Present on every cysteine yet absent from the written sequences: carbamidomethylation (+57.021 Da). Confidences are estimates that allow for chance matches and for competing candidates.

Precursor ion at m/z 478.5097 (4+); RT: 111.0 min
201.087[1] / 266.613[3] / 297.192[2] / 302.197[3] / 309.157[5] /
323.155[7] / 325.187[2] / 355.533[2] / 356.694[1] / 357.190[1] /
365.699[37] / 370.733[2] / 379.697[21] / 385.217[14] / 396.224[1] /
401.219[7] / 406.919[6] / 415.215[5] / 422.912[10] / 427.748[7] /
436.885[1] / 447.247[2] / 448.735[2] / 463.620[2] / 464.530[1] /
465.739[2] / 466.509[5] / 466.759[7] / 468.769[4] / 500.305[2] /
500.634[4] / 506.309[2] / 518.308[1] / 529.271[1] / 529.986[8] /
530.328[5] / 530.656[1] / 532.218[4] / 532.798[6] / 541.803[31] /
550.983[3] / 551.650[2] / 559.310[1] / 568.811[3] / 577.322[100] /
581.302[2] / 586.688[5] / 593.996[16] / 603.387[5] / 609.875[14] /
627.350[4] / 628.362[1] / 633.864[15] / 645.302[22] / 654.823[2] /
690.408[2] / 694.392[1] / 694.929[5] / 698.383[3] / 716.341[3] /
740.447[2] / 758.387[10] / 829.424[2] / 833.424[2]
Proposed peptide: MERDILAEVNHPFIVK, secure, 99%
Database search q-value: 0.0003; Measured neutral mass: 1910.010 Da; Residues the ladder does not order: R3-D4, E8-V9, P12-I14, V15-K16
Explained peaks:
m/z 201.087: int AE
m/z 266.613: b4++
m/z 302.197: y5++
m/z 323.155: b5++
m/z 379.697: b6++
m/z 385.217: y10+++
m/z 415.215: b7++
m/z 422.912: y11+++
m/z 427.748: y7++
m/z 436.885: b11+++
m/z 468.769: y8-NH3++
m/z 529.271: b9++
m/z 532.218: b4
m/z 532.798: y9-H2O++
m/z 541.803: y9++
m/z 550.983: y14+++
m/z 568.811: y10-NH3++
m/z 577.322: y10++
m/z 593.996: y15+++
m/z 603.387: y5
m/z 633.864: y11++
m/z 645.302: b5
m/z 654.823: b11++
m/z 690.408: y12++
m/z 740.447: y6
m/z 758.387: b6
m/z 829.424: b7
m/z 833.424: b14++

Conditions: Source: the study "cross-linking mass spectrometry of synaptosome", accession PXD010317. The sample was taken from Mus musculus. The proteins were cleaved with trypsin. The instrument was LTQ Orbitrap Elite, and the fragmentation method was CID.